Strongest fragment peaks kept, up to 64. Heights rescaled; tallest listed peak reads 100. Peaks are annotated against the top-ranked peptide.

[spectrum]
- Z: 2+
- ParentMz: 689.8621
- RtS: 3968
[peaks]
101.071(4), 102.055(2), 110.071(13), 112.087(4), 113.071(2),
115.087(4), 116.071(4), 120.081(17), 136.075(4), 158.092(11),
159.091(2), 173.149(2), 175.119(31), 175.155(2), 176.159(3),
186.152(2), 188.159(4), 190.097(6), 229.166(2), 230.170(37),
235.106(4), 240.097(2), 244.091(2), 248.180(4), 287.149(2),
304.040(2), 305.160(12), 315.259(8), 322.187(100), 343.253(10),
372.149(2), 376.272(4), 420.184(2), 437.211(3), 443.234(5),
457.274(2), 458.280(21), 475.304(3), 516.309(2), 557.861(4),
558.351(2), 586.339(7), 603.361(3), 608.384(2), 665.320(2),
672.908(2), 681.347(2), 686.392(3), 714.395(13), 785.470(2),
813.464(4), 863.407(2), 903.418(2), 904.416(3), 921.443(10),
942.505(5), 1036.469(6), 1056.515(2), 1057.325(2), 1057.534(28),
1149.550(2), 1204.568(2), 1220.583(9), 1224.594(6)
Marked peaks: 101.071 (immonium Q), 102.055 (immonium E), 112.087 (immonium R-NH3), 120.081 (immonium F), 158.092 (y1-NH3), 175.119 (y1), 230.170 (tag ion), 244.091 (int DQ), 305.160 (y2-NH3), 315.259 (a1), 322.187 (y2), 343.253 (b1), 372.149 (int DQQ), 420.184 (y3-NH3), 437.211 (y3), 458.280 (b2), 586.339 (b3), 665.320 (y5), 681.347 (p-NH3^2), 714.395 (b4), 785.470 (a5), 813.464 (b5), 904.416 (y7-NH3), 921.443 (y7), 942.505 (b6), 1036.469 (y8), 1057.534 (b7)
Possible identities: {"[+229.1629]-LDQQVEDFR": "99%"}
Modified residues: a TMT 6/10/11-plex tag on the N-terminus; Formula: C57[13C]4H96N15[15N]O20; Error: +0.4 ppm; Share of listed intensity explained: 74%; Source protein: Apolipoprotein A-IV (APOA4, Q32PJ2); Position in protein: 296-304; Observed mass: 1377.710 Da; Order not shown by the fragments: none

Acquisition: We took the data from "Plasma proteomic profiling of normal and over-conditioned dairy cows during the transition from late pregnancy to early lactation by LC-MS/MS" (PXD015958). The material is from Bos taurus. The sample: strain: Holstein; material: blood plasma. The peptides come from proteins digested with trypsin. For these measurements the instrument was Q Exactive Plus.